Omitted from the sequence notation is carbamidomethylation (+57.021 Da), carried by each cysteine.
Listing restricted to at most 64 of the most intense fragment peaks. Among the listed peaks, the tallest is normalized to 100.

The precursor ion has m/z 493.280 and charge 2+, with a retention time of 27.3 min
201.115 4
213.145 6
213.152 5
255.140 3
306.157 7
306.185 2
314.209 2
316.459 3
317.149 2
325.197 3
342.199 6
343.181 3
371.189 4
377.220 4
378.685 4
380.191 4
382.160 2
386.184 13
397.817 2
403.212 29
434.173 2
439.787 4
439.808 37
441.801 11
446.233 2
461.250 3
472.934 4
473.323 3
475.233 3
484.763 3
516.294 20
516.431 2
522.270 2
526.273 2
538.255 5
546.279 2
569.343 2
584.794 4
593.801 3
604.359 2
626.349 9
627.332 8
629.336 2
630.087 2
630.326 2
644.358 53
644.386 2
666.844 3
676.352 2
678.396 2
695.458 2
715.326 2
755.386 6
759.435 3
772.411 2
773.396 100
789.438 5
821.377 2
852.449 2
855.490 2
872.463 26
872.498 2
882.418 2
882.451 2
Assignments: [(306.157, "y2"), (403.212, "y3"), (516.294, "y4"), (644.358, "y5"), (773.396, "y6"), (872.463, "y7"), (342.199, "b3"), (386.184, "y3-17"), (627.332, "y5-17"), (755.386, "y6-18"), (378.685, "y6-17^2"), (314.209, "a3"), (484.763, "precursor-17^2"), (371.189, "int(EQL)")]
Potential peptides:
1. LVEQLPMR, probability 99%
Formula: C43H76N12O12S; Matched intensity: 60%; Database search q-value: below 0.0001; Species: Brucella abortus; Residues whose order the peaks leave open: M7-R8

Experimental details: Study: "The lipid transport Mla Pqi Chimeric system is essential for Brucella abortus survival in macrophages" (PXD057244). Sampled organism(s): Brucella abortus. The study characterises Mpc, a lipid transport complex with homology to the Mla and Pqi systems, in Brucella abortus, looking at its roles in envelope stress tolerance, macrophage survival and outer membrane vesicle lipid composition. This proteomics dataset is a Strep-tag pull-down of MpcA from a strain carrying chromosomal MpcA-StrepTag, used to identify its interaction partners. Sample details: material: cell lysate; extract: Strep-tag affinity pull-down of MpcA (MagStrep XT beads). Digestion enzyme: trypsin. Instrument | timsTOF Pro.